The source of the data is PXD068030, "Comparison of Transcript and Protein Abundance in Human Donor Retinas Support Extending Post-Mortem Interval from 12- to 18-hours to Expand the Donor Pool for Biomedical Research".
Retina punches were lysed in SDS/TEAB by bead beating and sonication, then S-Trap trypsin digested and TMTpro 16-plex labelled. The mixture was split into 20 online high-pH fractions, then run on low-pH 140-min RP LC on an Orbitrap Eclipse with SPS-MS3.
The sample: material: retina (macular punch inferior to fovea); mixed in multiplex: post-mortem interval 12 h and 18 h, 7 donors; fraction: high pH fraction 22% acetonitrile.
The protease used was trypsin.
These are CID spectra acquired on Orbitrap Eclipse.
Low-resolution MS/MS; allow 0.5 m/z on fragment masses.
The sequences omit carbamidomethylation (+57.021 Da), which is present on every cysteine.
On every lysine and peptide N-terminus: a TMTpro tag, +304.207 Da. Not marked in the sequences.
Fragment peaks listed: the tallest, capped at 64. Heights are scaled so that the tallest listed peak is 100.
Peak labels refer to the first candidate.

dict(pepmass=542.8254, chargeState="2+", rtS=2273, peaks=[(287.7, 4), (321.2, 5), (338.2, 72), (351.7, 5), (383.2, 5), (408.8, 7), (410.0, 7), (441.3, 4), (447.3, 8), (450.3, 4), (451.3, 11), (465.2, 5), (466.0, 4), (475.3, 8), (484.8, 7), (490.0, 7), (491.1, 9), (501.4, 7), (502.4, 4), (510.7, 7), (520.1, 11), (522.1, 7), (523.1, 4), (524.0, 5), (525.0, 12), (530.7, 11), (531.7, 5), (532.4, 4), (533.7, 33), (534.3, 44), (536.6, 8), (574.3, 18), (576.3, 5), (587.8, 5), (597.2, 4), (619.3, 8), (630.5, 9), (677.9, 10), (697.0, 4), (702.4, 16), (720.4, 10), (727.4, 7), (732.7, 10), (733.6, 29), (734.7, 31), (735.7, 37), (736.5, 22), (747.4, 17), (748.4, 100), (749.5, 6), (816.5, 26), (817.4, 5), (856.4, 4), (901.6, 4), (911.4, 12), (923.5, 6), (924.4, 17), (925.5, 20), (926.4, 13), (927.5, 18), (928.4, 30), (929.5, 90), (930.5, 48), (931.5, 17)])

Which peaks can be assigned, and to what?
383.2 = y3, 475.3 = b2, 574.3 = b3, 702.4 = b4, 816.5 = b5, 929.5 = b6, 447.3 = a2, 901.6 = a6, 533.7 = precursor-H2O^2+, 817.4 = b5 13C, 930.5 = b6 13C

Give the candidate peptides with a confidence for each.
GIVQNLH, probable, 95%

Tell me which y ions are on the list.
y3.

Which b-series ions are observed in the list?
b2, b3, b4, b5 and b6.

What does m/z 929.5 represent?
m/z 929.5 = b6; the first 6 residues (GIVQNL), charge 1+.